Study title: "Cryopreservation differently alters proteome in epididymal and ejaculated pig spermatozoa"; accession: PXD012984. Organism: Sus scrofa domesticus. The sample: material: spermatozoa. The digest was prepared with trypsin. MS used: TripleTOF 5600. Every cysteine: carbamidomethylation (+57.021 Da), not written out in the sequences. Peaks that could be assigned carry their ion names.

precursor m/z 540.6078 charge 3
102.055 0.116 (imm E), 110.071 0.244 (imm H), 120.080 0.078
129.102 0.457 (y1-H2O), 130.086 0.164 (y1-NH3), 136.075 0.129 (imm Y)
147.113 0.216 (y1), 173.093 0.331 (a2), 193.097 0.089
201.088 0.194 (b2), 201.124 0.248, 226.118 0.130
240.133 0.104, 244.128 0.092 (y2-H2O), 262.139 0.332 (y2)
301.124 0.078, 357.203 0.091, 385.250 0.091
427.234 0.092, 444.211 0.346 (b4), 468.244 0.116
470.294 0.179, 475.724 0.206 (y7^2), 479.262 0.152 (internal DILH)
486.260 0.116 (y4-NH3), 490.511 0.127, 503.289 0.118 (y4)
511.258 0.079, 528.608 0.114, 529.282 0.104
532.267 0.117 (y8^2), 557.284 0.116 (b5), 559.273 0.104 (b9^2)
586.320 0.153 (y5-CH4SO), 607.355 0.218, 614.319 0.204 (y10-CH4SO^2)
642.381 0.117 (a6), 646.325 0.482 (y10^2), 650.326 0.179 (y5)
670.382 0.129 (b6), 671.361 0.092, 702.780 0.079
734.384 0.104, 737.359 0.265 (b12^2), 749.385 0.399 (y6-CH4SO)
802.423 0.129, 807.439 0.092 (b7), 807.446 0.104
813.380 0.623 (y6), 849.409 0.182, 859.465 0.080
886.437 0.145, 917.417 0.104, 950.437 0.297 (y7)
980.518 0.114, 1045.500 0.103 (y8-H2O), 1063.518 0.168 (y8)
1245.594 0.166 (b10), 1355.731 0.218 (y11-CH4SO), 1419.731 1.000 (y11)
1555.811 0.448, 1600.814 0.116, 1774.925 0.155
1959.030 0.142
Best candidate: AEKDILHYM[+15.9949]QIDK
Confidence: 99%
Modifications: oxidation on M9; Molecular formula: C71H114N18O23S; Theoretical neutral mass: 1618.8025 Da; Precursor error: -0.6 ppm; Share of listed intensity explained: 67%; Taxon: Sus scrofa; Neutral mass: 1618.802 Da